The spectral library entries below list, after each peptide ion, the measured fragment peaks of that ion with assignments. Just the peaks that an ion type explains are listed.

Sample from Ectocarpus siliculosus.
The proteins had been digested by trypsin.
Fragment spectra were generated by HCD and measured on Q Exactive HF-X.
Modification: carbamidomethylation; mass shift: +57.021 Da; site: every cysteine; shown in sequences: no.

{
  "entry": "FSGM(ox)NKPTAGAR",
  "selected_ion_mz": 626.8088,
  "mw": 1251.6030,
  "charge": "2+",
  "mz_array": [120.081, 158.093, 175.120, 207.114, 235.109, 274.121, 292.133, 303.178, 439.168, 477.760, 481.248, 509.758, 521.275, 544.752, 553.279, 572.317, 594.811, 617.806, 618.304, 700.409, 814.463, 954.517],
  "intensity_array": [12, 5, 21, 6, 4, 5, 6, 7, 4, 13, 7, 17, 15, 7, 19, 84, 100, 8, 13, 13, 8, 5],
  "annotation": ["imm F", "y1-NH3", "y1", "a2", "b2", "b3-H2O", "b3", "y3", "b4", "y10-CH4SO^2", "y9^2", "y10^2", "y11-CH4SO^2", "y11-NH3^2", "y11^2", "y6", "precursor-CH4SO^2", "precursor-H2O^2", "precursor-NH3^2", "y7", "y8", "y10-CH4SO"]
}
Confidence in the match: 99%

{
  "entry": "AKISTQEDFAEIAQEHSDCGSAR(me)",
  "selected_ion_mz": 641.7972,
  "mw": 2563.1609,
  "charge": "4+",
  "mz_array": [200.139, 201.088, 230.114, 452.189, 564.252, 571.734, 572.229, 580.739, 616.260, 672.803, 679.275, 728.316, 737.321, 766.318, 772.841, 846.376, 873.432, 903.372, 1020.503, 1032.417, 1091.551, 1160.488, 1220.582, 1231.518],
  "intensity_array": [16, 18, 9, 14, 26, 16, 25, 16, 100, 66, 10, 29, 55, 50, 44, 17, 44, 38, 20, 27, 10, 9, 17, 13],
  "annotation": ["b2", "internal AE", "internal TQ", "y8^2", "y5", "y10-H2O^2", "y10-NH3^2", "y10^2", "y11^2", "y12^2", "y6", "y13-H2O^2", "y13^2", "y7", "y14^2", "y15^2", "b8", "y8", "b9", "y9", "b10", "y10", "b11", "y11"]
}
Confidence in the match: 98%

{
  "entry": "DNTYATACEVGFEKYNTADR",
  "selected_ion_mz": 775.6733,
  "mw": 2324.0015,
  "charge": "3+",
  "mz_array": [175.119, 230.077, 313.115, 331.125, 576.275, 600.779, 650.320, 739.335, 794.857, 830.373, 867.432, 880.901, 907.407, 916.418, 989.441, 996.475, 997.951, 1048.470, 1105.502, 1200.564, 1299.630],
  "intensity_array": [47, 63, 52, 42, 15, 13, 19, 31, 31, 49, 20, 81, 18, 100, 14, 22, 43, 17, 53, 70, 23],
  "annotation": ["y1", "b2", "b3-H2O", "b3", "y5", "y10^2", "y11^2", "y6", "y13^2", "y14^2", "y7", "y15^2", "y16-H2O^2", "y16^2", "y17-NH3^2", "y8", "y17^2", "y18^2", "y19^2", "y10", "y11"]
}
Confidence in the match: 99%

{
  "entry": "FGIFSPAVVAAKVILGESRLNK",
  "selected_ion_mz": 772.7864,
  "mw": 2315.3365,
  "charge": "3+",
  "mz_array": [205.097, 261.158, 318.180, 617.369, 803.429, 883.040, 916.517, 926.566, 1000.083, 1029.594, 1085.124, 1128.673, 1398.834],
  "intensity_array": [29, 35, 29, 14, 25, 100, 21, 61, 64, 21, 14, 15, 15],
  "annotation": ["b2", "y2", "b3", "y5", "y7", "y17^2", "y8", "y18^2", "y19^2", "y9", "y21^2", "y10", "y13"]
}
Confidence in the match: 99%